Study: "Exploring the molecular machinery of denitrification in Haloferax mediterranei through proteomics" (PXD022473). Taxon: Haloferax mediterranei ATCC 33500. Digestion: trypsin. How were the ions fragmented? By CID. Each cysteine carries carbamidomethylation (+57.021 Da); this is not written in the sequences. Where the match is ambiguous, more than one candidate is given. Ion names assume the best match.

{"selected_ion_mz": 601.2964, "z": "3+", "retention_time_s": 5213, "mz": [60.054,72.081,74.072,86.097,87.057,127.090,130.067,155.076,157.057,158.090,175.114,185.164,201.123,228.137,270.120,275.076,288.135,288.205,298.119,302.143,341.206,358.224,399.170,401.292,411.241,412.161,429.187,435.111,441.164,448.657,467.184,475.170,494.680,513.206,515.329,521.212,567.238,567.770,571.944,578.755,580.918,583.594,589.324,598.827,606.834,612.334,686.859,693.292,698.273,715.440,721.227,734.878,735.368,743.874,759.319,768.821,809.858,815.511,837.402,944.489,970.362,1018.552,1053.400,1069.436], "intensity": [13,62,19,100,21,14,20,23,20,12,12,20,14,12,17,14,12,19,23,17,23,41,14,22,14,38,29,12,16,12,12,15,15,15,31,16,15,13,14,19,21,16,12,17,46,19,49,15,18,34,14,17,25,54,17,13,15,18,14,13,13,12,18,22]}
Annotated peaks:
175.114 y1+ +R
288.205 y2+ +I
401.292 y3+ +L
515.329 y4+ +N
715.440 y6+ +LS
358.224 y6++
606.834 y11++
686.859 y12++ +C
743.874 y13++ +N
494.680 b8++
158.090 y1-NH3+
734.878 y13-H2O++
735.368 y13-NH3++
298.119 b2-H2O+
412.161 b3-H2O+
970.362 b8-H2O+
1069.436 b9-H2O+
288.135 a2+
201.123 int. LS
72.081 immonium V
86.097 immonium L/I
Rank 1: EWNCGHFGVLSNLIR [secure, 99%]
Modifications: only the fixed ones | Molecular formula: C80H120N24O22S | Calculated mass: 1800.8730 Da | Precursor error: -3.1 ppm | Share of listed intensity explained: 49% | Bonds covered: 9 of 14 | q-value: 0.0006 | Precursor neutral mass: 1800.867 Da | Residues the ladder does not order: E1-W2, G5-G8, L10-S11